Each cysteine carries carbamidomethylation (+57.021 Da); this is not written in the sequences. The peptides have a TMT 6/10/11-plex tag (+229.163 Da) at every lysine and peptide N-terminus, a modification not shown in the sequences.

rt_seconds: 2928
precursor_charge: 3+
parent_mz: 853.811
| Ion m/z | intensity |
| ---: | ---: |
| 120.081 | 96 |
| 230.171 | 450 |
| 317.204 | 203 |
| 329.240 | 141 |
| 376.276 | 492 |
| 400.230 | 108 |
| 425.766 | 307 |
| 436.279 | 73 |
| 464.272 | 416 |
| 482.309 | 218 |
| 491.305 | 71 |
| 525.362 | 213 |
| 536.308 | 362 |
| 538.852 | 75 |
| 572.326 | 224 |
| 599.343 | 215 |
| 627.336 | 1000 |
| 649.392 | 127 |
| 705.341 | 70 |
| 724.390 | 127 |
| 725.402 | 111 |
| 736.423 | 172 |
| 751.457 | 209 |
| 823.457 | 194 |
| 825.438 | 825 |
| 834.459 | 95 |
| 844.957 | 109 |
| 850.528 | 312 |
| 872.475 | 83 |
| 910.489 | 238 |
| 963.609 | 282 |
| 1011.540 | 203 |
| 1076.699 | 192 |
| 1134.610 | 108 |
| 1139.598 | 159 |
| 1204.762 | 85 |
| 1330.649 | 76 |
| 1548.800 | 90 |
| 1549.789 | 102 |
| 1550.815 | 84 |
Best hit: VPVPEVLLQSEGATSSSICK (high, 99%)
Formula: C106[13C]8H193N25[15N]2O36S
Theoretical neutral mass: 2558.4031 Da
Intensity explained: 44%
Backbone bonds with an ion: 15 of 19
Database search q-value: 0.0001
Precursor neutral mass: 2558.411 Da
Stretches of unproven order: P2-V3, P4-E5, S10-E11, G12-A13
Fragment annotation: 230.17 is cleaved tag; 329.24 is b1; 376.28 is y1; 525.36 is b3; 536.31 is y2; 649.39 is y3; 736.42 is y4; 751.46 is b5; 823.46 is y5; 850.53 is b6; 910.49 is y6; 963.61 is b7; 1011.54 is y7; 1076.70 is b8; 1139.60 is y9; 1204.76 is b9
Looks chimeric with: LNDYVFSFDK (2+), giving 491.31 is y2; 572.33 is b3; 725.40 is y4; 834.46 is b5; 872.48 is y5; 1134.61 is y7; 1330.65 is b9

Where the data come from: Material from Rattus norvegicus was analysed. The sample: material: adenohypophysis; multiplexed conditions: negative control and GnRH (gonadorelin) treated. Digestion was done with trypsin. How were the spectra acquired? On Q Exactive HF, using HCD.